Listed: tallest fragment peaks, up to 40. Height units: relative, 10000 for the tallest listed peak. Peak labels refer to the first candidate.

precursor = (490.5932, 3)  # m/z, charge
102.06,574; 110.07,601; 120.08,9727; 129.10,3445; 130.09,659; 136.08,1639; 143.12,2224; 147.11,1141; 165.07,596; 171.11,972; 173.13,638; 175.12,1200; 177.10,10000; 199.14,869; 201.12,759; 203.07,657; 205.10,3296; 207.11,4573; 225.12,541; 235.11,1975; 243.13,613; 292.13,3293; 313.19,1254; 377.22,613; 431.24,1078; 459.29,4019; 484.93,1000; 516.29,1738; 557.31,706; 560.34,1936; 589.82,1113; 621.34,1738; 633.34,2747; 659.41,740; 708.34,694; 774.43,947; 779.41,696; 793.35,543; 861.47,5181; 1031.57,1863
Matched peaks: y1 at 147.11 | y4 at 459.29 | y5 at 560.34 | y6 at 659.41 | y7 at 774.43 | y8 at 861.47 | y8++ at 431.24 | y10 at 1031.57 | y10++ at 516.29 | y11++ at 589.82 | y12++ at 633.34 | b2 at 205.10 | b3 at 292.13 | y1-H2O at 129.10 | y1-NH3 at 130.09 | b8-H2O at 793.35 | a2 at 177.10 | GI-CO internal at 143.12 | GI internal at 171.11 | IS-CO internal at 173.13 | IS internal at 201.12 | SD internal at 203.07 | FS-CO internal at 207.11 | FS internal at 235.11 | PSK internal at 313.19 | imm F at 120.08
What it could be:
#1 GFSFGISDVTPSKK, probability 0.99
Modifications: none
Calculated mass: 1468.7562 Da
Precursor error: +1.1 ppm
Matched intensity: 85%
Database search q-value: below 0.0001
Neutral mass: 1468.758 Da

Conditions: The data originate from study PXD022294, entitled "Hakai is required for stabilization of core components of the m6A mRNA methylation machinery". organism=Drosophila melanogaster. Protease for the digest: trypsin. Spectra were recorded on Q Exactive Plus using HCD fragmentation.